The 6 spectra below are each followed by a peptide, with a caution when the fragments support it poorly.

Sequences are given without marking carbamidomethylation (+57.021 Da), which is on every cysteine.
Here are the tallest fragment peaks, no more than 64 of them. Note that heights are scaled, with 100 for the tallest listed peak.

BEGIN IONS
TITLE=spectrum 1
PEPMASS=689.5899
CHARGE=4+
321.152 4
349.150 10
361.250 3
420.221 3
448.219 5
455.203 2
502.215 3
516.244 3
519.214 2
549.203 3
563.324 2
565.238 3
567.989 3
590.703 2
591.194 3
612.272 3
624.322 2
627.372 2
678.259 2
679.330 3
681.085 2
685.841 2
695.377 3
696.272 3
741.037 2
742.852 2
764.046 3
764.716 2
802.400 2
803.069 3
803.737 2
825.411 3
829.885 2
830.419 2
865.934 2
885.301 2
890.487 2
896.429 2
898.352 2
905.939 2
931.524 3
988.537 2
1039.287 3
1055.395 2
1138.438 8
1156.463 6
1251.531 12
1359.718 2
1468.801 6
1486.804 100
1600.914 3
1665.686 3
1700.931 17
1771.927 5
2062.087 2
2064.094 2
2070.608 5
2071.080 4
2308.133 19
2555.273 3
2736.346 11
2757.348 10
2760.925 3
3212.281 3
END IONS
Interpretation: SNFVSCSDSATLPQVADHLDHIK(hib)K, 40%
Annotated peaks:
361.250	y2
695.377	y11(2+)
1486.804	y12
1700.931	y14
741.037	y19(3+)
2308.133	y20
803.069	y21(3+)
349.150	b3
448.219	b4
1156.463	b11
1468.801	y12-H2O
678.259	b6-NH3
1138.438	b11-H2O
1251.531	b12-H2O
321.152	a3
420.221	a4

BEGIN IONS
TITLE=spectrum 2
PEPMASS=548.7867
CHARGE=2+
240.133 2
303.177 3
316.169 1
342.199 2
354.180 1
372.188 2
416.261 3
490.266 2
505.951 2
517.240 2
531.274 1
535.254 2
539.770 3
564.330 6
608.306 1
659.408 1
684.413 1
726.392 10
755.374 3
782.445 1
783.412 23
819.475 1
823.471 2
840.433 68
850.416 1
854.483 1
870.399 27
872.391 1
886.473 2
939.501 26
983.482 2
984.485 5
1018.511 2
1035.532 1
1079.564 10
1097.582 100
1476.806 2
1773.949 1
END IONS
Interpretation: LLDFCK(hib)SK, 25%; LLDFCKSK(hib), 10%
Annotated peaks (first sequence):
608.306	y4
755.374	y5
870.399	y6
983.482	y7
342.199	b3

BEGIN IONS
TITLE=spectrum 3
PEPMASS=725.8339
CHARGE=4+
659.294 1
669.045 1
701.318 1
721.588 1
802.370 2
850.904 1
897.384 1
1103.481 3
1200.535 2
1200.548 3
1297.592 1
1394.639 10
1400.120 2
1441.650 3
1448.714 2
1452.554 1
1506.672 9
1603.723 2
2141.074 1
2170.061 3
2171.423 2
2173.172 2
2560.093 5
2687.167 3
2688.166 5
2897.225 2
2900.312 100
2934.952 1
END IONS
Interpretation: VIQWCTHHK(hib)DDPPPPEDDENKEK, 35%
Annotated peaks:
1103.481	y9
1200.535	y10
1297.592	y11
1394.639	y12
659.294	y16(3+)
2560.093	y20
2688.166	y21
1506.672	b11
1603.723	b12
802.370	b12(2+)
850.904	b13(2+)
721.588	parent-NH3(4+)
2900.312	parent

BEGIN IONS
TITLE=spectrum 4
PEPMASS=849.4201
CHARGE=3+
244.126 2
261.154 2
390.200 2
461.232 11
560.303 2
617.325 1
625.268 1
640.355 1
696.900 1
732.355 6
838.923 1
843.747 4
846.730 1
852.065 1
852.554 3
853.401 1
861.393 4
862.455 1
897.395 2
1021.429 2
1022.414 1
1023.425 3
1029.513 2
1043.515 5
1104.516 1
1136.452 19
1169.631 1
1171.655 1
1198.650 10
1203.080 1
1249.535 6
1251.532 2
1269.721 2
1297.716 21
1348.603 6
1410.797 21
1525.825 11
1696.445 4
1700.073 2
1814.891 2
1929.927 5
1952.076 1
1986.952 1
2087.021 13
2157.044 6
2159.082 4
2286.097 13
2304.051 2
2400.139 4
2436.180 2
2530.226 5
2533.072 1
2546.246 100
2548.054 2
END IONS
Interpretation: KIPSLK(hib)VDCAVLDCEDGVAENK, 85%
Modified residues: hydroxyisobutyrylation on K6 | Elemental formula: C107H180N28O39S2 | Source protein: Citramalyl-CoA lyase, mitochondrial (Clybl, Q8R4N0) | Location: 59-80 | Species: Mus musculus | Order taken from the database: K1-P3, S4-K6, D8-A10
Annotated peaks:
261.154	y2
390.200	y3
461.232	y4
560.303	y5
617.325	y6
732.355	y7
861.393	y8
1021.429	y9
1136.452	y10
1249.535	y11
625.268	y11(2+)
1348.603	y12
897.395	y16(2+)
1104.516	y19(2+)
852.554	b7
1198.650	b10
1297.716	b11
1410.797	b12
1525.825	b13
1814.891	b15
1929.927	b16
1986.952	b17
1043.515	b18(2+)
2157.044	b19
2286.097	b20
2400.139	b21
244.126	y2-NH3
640.355	b11-H2O(2+)
696.900	b12-H2O(2+)
1269.721	a11
843.747	parent-NH3(3+)
2546.246	parent

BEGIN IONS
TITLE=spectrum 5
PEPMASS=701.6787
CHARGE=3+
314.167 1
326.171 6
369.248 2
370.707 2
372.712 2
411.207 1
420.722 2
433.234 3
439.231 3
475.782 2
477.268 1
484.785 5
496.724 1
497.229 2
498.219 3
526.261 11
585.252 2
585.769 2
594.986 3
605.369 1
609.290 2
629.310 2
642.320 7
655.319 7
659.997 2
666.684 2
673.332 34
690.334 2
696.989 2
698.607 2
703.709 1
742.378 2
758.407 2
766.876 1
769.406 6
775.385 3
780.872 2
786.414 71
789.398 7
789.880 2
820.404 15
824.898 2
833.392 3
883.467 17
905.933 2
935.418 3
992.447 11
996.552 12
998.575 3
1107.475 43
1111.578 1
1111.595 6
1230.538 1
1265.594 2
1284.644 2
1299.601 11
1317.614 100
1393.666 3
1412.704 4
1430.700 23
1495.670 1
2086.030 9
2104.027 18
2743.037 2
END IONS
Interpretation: YHGK(hib)TIPIDGDFFSYTR, 90%
Modified residues: hydroxyisobutyrylation on K4 | Elemental formula: C98H139N23O29 | Source protein: Aldehyde dehydrogenase, mitochondrial (Aldh2, P47738) | Location: 158-174 | Species: Mus musculus | Order taken from the database: Y1-T5, Y15-R17
Annotated peaks:
439.231	y3
526.261	y4
820.404	y6
935.418	y7
992.447	y8
496.724	y8(2+)
1107.475	y9
1317.614	y11
673.332	b5
786.414	b6
883.467	b7
996.552	b8
1111.578	b9
642.320	b11(2+)
1430.700	b12
1299.601	y11-H2O
655.319	b5-H2O
433.234	b7-H2O(2+)
780.872	b13-NH3(2+)
326.171	int. PID
498.219	int. PIDGD
497.229	y8(2+) M+1

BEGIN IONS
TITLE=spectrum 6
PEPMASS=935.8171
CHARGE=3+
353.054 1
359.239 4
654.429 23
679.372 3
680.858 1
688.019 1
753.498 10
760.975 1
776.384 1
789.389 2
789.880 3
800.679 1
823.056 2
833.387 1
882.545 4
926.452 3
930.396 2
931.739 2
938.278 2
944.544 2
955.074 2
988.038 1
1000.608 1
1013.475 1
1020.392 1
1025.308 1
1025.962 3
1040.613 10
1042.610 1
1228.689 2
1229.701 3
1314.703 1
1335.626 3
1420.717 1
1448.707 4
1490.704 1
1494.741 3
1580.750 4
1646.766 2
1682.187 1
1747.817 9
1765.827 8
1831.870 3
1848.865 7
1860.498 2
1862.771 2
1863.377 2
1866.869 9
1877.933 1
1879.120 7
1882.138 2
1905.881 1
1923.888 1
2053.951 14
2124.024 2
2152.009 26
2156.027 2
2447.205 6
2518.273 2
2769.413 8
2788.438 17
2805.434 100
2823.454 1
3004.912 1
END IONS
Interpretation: K(hib)TFSHELSDFGLESTTGEVPVVAIR, 30%
Annotated peaks:
359.239	y3
654.429	y6
753.498	y7
882.545	y8
1040.613	y10
1228.689	y12
679.372	y13(2+)
1335.626	b11
1448.707	b12
789.389	b13(2+)
1765.827	b15
1866.869	b16
1923.888	b17
2152.009	b19
2447.205	b22
2518.273	b23
1646.766	b14-H2O
1747.817	b15-H2O
1848.865	b16-H2O
1905.881	b17-H2O
1420.717	a12
2124.024	a19
2805.434	parent
1229.701	y12 M+1

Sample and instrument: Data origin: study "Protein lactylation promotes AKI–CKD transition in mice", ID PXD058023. The sample derives from Mus musculus. Protease used: trypsin. Measured on timsTOF Pro. These are deconvoluted peaks, so an ion of higher charge, the precursor included, can appear at its 1+ m/z.